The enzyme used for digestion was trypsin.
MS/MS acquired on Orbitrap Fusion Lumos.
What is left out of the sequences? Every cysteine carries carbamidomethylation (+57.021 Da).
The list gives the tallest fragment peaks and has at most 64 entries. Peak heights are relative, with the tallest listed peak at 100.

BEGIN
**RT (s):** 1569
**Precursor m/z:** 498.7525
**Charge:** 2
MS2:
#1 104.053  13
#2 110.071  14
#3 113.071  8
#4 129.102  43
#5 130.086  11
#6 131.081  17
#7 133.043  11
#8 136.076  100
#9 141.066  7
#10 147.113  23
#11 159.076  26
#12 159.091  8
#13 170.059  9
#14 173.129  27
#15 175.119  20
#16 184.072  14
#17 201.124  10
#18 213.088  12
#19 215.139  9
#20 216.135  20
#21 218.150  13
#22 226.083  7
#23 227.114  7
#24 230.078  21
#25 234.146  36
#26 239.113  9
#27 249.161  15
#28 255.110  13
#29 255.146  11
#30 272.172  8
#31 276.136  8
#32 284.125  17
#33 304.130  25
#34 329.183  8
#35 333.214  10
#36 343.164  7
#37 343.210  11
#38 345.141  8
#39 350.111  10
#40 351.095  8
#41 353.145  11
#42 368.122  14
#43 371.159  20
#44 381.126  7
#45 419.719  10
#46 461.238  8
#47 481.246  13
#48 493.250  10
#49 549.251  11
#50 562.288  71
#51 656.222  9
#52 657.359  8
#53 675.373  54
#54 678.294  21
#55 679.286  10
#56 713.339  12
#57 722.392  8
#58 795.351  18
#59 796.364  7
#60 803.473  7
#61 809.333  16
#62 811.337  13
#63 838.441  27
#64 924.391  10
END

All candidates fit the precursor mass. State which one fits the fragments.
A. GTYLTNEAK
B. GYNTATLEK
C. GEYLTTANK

Candidate A. Tally of matched b and y ions: 8 for A, 1 for B and 1 for C.

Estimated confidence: high, 99%
Marked peaks: y1-H2O = 129.102; y1-NH3 = 130.086; a2 = 131.081; imm Y = 136.076; b2-H2O = 141.066; y1 = 147.113; b2 = 159.076; y2-NH3 = 201.124; int LT = 215.139; y2 = 218.150; b3-H2O = 304.130; y3-H2O = 329.183; int TNE = 345.141; y7^2 = 419.719; y4 = 461.238; y5 = 562.288; y6-H2O = 657.359; y6 = 675.373; y7 = 838.441